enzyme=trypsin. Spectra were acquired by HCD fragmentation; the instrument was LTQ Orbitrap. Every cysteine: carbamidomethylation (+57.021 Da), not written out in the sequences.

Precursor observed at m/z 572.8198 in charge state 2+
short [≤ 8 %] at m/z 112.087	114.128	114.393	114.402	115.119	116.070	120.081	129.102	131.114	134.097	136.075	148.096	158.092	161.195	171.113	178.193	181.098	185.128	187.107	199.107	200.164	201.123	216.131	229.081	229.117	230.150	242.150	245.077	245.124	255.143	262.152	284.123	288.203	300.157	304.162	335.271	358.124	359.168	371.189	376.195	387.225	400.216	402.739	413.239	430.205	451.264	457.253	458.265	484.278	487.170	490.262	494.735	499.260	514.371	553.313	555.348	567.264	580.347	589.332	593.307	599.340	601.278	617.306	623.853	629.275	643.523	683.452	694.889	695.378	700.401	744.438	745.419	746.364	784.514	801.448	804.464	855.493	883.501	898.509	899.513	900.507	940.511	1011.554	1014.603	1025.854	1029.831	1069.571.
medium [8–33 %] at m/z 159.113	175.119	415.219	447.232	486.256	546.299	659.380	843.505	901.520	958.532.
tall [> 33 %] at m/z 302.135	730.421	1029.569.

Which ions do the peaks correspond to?
  175.12 y1 +R
  262.15 y2 +S
  376.20 y4 +GG
  447.23 y5 +A
  546.30 y6 +V
  659.38 y7 +L
  730.42 y8 +A
  843.51 y9 +I
  958.53 y10 +D
  1029.57 y11 +A
  116.07 b1 +[+28.0313]-S
  187.11 b2 +A
  302.14 b3 +D
  415.22 b4 +I
  486.26 b5 +A
  599.34 b6 +L
  158.09 y1-NH3
  245.12 y2-NH3
  359.17 y4-NH3
  430.21 y5-NH3
  1011.55 y11-H2O
  284.12 b3-H2O
  159.11 a2
  387.23 a4
  171.11 internal-VA
  185.13 internal-IA
  201.12 internal-DI-CO
  229.12 internal-DI
  300.16 internal-ADI
  371.19 internal-ADIA
  413.24 internal-DIAL
  112.09 imm(R-NH3)

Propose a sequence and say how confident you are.
1) [+28.0313]-SADIALVAGGSR, 90%

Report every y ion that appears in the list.
y1, y2, y4, y5, y6, y7, y8, y9, y10 and y11.